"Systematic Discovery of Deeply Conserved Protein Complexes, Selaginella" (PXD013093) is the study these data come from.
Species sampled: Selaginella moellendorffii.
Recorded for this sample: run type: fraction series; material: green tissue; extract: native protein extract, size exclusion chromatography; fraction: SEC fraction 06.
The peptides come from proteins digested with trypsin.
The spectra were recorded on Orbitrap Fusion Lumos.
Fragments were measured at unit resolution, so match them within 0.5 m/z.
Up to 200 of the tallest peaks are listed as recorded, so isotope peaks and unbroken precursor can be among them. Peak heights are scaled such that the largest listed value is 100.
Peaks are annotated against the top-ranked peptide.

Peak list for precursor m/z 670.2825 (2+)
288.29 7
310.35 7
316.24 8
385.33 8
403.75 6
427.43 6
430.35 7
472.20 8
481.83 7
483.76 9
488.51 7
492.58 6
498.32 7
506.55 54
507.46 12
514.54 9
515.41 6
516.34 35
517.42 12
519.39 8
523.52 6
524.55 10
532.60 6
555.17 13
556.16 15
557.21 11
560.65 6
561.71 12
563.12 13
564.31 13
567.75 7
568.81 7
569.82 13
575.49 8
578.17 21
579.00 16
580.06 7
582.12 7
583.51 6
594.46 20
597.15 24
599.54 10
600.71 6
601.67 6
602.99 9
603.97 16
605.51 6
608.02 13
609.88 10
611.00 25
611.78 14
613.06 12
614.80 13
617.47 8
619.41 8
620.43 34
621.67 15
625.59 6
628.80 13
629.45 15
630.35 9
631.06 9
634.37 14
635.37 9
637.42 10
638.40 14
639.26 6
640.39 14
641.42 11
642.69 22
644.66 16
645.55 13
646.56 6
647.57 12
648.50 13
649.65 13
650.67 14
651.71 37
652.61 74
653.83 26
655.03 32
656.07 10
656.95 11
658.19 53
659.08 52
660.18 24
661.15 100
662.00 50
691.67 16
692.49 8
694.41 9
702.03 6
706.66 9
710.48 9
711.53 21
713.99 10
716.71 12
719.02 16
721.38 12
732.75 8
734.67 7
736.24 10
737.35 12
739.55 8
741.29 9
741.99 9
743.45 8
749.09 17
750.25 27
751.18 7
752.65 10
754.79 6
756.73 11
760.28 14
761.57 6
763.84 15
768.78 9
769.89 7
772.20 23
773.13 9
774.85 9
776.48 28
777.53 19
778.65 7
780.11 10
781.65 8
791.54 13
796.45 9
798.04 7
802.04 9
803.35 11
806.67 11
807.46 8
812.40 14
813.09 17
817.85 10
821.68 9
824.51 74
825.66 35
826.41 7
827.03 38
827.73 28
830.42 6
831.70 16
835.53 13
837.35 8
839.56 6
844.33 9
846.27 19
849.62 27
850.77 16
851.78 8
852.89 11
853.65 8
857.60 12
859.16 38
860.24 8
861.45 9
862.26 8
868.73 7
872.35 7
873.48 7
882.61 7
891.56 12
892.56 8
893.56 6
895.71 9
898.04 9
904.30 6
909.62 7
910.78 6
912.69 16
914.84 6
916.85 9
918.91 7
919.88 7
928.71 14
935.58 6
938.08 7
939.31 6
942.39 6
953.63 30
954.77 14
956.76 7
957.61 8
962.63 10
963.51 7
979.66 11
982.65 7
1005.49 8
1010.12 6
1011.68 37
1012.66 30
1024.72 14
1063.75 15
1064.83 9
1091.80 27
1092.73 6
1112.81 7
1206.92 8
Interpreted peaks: y5 564.31, y7 +LM[+15.9949] 824.51, b3 +SEV 316.24, b5 +AE 516.34, b6 +L 629.45, b7 +M[+15.9949] 776.48, b8 +D 891.56, y8-H2O 935.58, b5-H2O 498.32, b8-H2O 873.48, a3 288.29, precursor-H2O 2+ 661.15, b5 M+1 517.42, y7 M+1 825.66, b8 M+1 892.56
Call: SEVAELM[+15.9949]DSLDD (confident)
Molecular formula: C53H86N12O26S | Theoretical neutral mass: 1338.5497 Da | Error: +0.6 ppm | Bond coverage: 5 of 11 | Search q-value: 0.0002